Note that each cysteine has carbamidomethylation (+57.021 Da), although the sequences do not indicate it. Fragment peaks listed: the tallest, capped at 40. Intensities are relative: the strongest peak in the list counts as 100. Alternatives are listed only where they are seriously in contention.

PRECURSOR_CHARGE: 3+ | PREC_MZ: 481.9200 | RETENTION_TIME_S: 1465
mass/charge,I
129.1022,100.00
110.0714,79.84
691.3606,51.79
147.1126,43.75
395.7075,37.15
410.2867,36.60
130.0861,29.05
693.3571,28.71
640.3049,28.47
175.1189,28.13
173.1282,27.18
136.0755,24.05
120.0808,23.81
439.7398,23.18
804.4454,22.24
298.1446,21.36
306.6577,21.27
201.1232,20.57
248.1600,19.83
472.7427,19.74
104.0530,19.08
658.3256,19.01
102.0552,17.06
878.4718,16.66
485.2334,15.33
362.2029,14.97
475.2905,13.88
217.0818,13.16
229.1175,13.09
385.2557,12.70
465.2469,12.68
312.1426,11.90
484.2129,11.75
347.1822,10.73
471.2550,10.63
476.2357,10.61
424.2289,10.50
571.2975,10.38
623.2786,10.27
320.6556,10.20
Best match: KGTESHLSELNTK
Match probability: 99%
PTMs: none | Calculated mass: 1442.7365 Da | Precursor error: +1.1 ppm | Bond coverage: 8 of 12 | Species: Homo sapiens | Measured neutral mass: 1442.738 Da
Ion assignments: 147.1126: y1, 248.1600: y2, 362.2029: y3, 475.2905: y4, 691.3606: y6, 804.4454: y7, 471.2550: y8^2, 658.3256: y12^2, 640.3049: b6, 320.6556: b6^2, 485.2334: b9^2, 129.1022: y1-H2O, 130.0861: y1-NH3, 623.2786: b6-NH3, 312.1426: b6-NH3^2, 173.1282: internal LS-CO, 201.1232: internal LS, 217.0818: internal ES, 102.0552: imm(E), 110.0714: imm(H)

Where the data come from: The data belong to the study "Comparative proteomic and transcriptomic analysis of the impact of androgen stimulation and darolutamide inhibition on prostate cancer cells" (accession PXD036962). This one is from Homo sapiens. Experimental condition: strain: VCaP; material: prostate cancer cell line. The digest was prepared with trypsin. The fragmentation method was HCD, and the measurements were made on Q Exactive Plus.